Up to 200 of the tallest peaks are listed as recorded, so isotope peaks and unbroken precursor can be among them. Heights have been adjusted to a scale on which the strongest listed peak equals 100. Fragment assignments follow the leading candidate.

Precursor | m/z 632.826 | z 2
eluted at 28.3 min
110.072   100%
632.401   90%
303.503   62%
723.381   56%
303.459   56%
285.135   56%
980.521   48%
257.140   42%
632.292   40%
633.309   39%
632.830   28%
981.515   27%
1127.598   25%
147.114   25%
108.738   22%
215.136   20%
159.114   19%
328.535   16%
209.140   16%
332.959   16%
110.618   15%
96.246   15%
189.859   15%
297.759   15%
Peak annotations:
147.114	y1+
723.381	y6+
980.521	y9+
1127.598	y10+
285.135	b2+
257.140	a2+
632.830	p++
110.072	imm H
981.515	y9+ isotope
Best candidate: HFSGIPHNEVK (confidence 90%)
Modifications: none
Molecular formula: C57H85N17O16
Bonds covered: 4 of 10
Protein's organism: Drosophila melanogaster
Observed mass: 1263.637 Da
Residues whose order the peaks leave open: S3-I5, P6-V10

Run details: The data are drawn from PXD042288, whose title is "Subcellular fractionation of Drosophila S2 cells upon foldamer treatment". Source organism: Drosophila melanogaster. Experimental condition: material: cultured cells; medium: Schneider's Drosophila medium; time: 48 h. Protease for the digest: trypsin. Spectra were recorded on Q Exactive HF using HCD fragmentation.